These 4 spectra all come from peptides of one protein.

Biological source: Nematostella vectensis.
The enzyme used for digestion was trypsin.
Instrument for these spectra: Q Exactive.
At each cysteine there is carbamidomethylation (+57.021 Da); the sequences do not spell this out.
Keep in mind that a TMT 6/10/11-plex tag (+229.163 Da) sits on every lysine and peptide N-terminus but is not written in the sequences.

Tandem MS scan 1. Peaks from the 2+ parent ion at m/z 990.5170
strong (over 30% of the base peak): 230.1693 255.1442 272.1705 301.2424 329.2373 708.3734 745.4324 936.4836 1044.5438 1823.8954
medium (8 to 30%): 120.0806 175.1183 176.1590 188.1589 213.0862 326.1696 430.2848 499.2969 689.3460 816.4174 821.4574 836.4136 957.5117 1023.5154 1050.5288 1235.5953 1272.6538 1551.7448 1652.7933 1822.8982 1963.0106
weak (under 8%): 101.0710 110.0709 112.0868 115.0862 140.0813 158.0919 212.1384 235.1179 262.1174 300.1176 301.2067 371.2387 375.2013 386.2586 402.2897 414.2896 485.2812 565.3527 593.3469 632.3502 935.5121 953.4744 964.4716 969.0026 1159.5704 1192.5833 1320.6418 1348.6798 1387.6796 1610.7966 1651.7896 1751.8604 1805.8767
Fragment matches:
| m/z | ion |
|---|---|
| 175.1183 | y1 +R |
| 272.1705 | y2 +P |
| 371.2387 | y3 +V |
| 485.2812 | y4 +N |
| 632.3502 | y5 +F |
| 745.4324 | y6 +L |
| 957.5117 | y8 +PD |
| 1044.5438 | y9 +S |
| 1159.5704 | y10 +D |
| 1272.6538 | y11 +L |
| 1387.6796 | y12 +D |
| 1651.7896 | y14 +TY |
| 329.2373 | b1 +V |
| 430.2848 | b2 +T |
| 593.3469 | b3 +Y |
| 708.3734 | b4 +D |
| 821.4574 | b5 +L |
| 936.4836 | b6 +D |
| 1023.5154 | b7 +S |
| 1235.5953 | b9 +PD |
| 1348.6798 | b10 +L |
| 158.0919 | y1-17 |
| 255.1442 | y2-17 |
| 301.2424 | a1 |
| 402.2897 | a2 |
| 565.3527 | a3 |
| 213.0862 | int PD |
| 262.1174 | int FN |
| 300.1176 | int DSP |
| 326.1696 | int PDL |
| 375.2013 | int LFN |
| 112.0868 | Imm-R-17 |
| 120.0806 | Imm-F |
| 230.1693 | tag ion |
Best match: VTYDLDSPDLFNVPR
Probability: 0.99

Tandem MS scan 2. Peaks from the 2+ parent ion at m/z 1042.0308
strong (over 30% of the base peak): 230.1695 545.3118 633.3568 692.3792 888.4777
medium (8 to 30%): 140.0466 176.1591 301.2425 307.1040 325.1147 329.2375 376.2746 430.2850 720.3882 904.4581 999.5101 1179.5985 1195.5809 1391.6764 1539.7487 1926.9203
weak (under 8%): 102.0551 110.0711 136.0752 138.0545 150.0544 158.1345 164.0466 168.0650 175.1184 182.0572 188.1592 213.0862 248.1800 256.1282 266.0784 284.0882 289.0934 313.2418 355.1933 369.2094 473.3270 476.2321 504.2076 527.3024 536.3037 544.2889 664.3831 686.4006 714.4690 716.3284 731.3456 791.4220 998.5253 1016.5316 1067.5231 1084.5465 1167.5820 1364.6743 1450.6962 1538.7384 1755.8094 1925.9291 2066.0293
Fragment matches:
| m/z | ion |
|---|---|
| 376.2746 | y1 +K |
| 536.3037 | y2 +C |
| 633.3568 | y3 +P |
| 720.3882 | y4 +S |
| 791.4220 | y5 +A |
| 888.4777 | y6 +P |
| 1016.5316 | y7 +Q |
| 1179.5985 | y8 +Y |
| 1391.6764 | y10 +PD |
| 1538.7384 | y11 +F |
| 329.2375 | b1 +V |
| 430.2850 | b2 +T |
| 545.3118 | b3 +D |
| 692.3792 | b4 +F |
| 904.4581 | b6 +PD |
| 1067.5231 | b7 +Y |
| 1195.5809 | b8 +Q |
| 1450.6962 | b11 +PAS |
| 998.5253 | y7-18 |
| 999.5101 | y7-17 |
| 527.3024 | b3-18 |
| 301.2425 | a1 |
| 664.3831 | a4 |
| 1167.5820 | a8 |
| 213.0862 | int PD |
| 256.1282 | int PAS |
| 504.2076 | int PDYQ |
| 136.0752 | Imm-Y |
| 230.1695 | tag ion |
Best match: VTDFPDYQPASPCK
Probability: 0.99

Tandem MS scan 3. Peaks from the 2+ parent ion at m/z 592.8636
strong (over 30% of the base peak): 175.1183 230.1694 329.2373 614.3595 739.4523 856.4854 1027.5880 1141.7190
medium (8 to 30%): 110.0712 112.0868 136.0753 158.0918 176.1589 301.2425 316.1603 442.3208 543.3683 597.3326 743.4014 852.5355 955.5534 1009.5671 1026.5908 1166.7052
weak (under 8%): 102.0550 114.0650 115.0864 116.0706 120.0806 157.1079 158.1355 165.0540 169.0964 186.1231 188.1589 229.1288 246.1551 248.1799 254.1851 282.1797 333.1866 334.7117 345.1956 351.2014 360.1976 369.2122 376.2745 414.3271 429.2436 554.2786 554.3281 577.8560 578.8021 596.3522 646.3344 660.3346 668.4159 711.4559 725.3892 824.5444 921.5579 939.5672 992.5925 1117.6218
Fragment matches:
| m/z | ion |
|---|---|
| 175.1183 | y1 +R |
| 246.1551 | y2 +A |
| 333.1866 | y3 +S |
| 614.3595 | y6 +PAI |
| 743.4014 | y7 +E |
| 856.4854 | y8 +L |
| 329.2373 | b1 +V |
| 442.3208 | b2 +L |
| 668.4159 | b4 +EP |
| 739.4523 | b5 +A |
| 852.5355 | b6 +I |
| 939.5672 | b7 +S |
| 157.1079 | y1-18 |
| 158.0918 | y1-17 |
| 229.1288 | y2-17 |
| 316.1603 | y3-17 |
| 429.2436 | y4-17 |
| 596.3522 | y6-18 |
| 597.3326 | y6-17 |
| 725.3892 | y7-18 |
| 921.5579 | b7-18 |
| 992.5925 | b8-18 |
| 301.2425 | a1 |
| 414.3271 | a2 |
| 543.3683 | a3 |
| 711.4559 | a5 |
| 824.5444 | a6 |
| 169.0964 | int PA |
| 282.1797 | int PAI |
| 369.2122 | int PAIS |
| 102.0550 | Imm-E |
| 112.0868 | Imm-R-17 |
| 230.1694 | tag ion |
Best match: VLEPAISAR
Probability: 0.99

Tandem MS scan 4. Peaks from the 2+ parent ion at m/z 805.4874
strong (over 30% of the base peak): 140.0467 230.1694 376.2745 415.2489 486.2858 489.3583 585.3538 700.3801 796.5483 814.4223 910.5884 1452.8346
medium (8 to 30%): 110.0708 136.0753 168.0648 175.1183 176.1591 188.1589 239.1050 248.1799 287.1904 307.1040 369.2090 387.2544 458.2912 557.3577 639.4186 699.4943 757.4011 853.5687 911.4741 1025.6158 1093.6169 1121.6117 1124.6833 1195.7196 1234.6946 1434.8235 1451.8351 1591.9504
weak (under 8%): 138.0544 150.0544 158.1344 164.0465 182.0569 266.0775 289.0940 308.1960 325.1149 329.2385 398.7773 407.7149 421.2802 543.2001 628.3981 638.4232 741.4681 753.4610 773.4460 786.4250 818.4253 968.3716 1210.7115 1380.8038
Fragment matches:
| m/z | ion |
|---|---|
| 376.2745 | y1 +K |
| 489.3583 | y2 +I |
| 699.4943 | y4 +PI |
| 796.5483 | y5 +P |
| 853.5687 | y6 +G |
| 910.5884 | y7 +G |
| 1025.6158 | y8 +D |
| 1124.6833 | y9 +V |
| 1195.7196 | y10 +A |
| 287.1904 | b1 +G |
| 415.2489 | b2 +Q |
| 486.2858 | b3 +A |
| 585.3538 | b4 +V |
| 700.3801 | b5 +D |
| 757.4011 | b6 +G |
| 814.4223 | b7 +G |
| 911.4741 | b8 +P |
| 1121.6117 | b10 +PI |
| 1234.6946 | b11 +I |
| 387.2544 | a2 |
| 458.2912 | a3 |
| 557.3577 | a4 |
| 786.4250 | a7 |
| 1093.6169 | a10 |
| 308.1960 | int PPI |
| 421.2802 | int PPII |
| 230.1694 | tag ion |
Best match: GQAVDGGPPIIK
Probability: 0.99

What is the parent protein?
F5/8 type C domain-containing protein (NEMVEDRAFT_v1g240756, A7RUB8).

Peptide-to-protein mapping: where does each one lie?
VLEPAISAR (149-157), VTYDLDSPDLFNVPR (321-335), GQAVDGGPPIIK (533-544), VTDFPDYQPASPCK (630-643).

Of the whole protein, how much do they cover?
The peptides include 50 of the 780 residues of the protein (6%).